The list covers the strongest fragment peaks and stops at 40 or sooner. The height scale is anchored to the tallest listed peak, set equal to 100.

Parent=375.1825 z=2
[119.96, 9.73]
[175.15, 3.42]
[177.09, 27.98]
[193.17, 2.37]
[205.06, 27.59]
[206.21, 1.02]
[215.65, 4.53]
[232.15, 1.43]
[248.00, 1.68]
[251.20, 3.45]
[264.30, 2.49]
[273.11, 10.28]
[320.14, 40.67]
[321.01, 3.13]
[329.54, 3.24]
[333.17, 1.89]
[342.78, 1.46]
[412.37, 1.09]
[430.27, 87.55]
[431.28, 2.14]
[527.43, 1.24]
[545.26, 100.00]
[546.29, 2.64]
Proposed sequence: GFDPTGR
Assignment confidence: 0.99
Mods: none | Mass error: +0.1 ppm | Intensity explained: 95% | Backbone bonds with an ion: 5 of 6 | Observed mass: 748.350 Da
Fragment assignments: 175.15 -> y1, 232.15 -> y2, 333.17 -> y3, 430.27 -> y4, 215.65 -> y4++, 545.26 -> y5, 273.11 -> y5++, 205.06 -> b2, 320.14 -> b3, 264.30 -> y5-H2O++, 177.09 -> a2, 119.96 -> F immonium, 431.28 -> y4 isotope, 546.29 -> y5 isotope

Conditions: This sample is of Bacillus subtilis subsp. subtilis str. 168 origin. Conditions of this sample: strain: 168; material: cells; medium: LB; extract: anti-FLAG affinity pull-down, in-gel tryptic digest. Digestion enzyme: trypsin. The mass spectrometer used for acquisition was Q Exactive Plus. Expect fragment mass errors of up to 0.5 m/z.